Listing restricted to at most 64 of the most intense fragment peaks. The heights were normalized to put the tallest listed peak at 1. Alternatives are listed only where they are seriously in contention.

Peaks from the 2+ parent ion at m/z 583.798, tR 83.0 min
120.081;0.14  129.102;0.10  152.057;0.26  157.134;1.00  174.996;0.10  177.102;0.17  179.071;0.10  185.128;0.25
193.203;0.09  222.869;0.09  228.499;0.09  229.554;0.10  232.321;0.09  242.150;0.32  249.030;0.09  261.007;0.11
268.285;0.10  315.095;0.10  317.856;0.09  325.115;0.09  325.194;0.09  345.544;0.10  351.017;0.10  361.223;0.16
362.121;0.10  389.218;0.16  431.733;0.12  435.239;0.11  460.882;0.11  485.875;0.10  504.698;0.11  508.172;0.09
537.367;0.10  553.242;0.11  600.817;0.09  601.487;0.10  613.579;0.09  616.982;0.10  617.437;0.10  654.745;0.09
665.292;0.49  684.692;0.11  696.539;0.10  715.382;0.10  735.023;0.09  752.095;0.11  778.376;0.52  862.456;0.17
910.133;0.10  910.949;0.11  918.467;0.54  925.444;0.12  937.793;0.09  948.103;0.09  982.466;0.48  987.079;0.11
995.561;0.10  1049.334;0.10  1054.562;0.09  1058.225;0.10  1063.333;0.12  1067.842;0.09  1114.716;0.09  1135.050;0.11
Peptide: AIGFIDDM[+15.9949]IR
Conf.: 0.99
Elemental formula: C51H83N13O16S | Calculated mass: 1165.5801 Da | Backbone bonds with an ion: 5 of 9 | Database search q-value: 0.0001 | From protein: Uncharacterized protein (CHLRE_06g294950v5, A0A2K3DQI2) | Measured neutral mass: 1165.581 Da | Order not fixed by the main ion series: A1-I2, M8-R10
Fragment annotation:
157.134  a2
918.467  y8-CH4SO
778.376  y6
665.292  y5
982.466  y8
242.150  b3
185.128  b2
389.218  b4
361.223  a4
120.081  imm F
925.444  y7
435.239  y3

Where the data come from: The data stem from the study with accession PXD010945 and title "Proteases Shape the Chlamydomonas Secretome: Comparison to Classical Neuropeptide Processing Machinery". Species of origin: Chlamydomonas reinhardtii. The sample: material: soluble secretome of mating gametes; extract: SDS-PAGE gel slice, tryptic digest. Digestion of the proteins employed trypsin. Instrument = Orbitrap Fusion.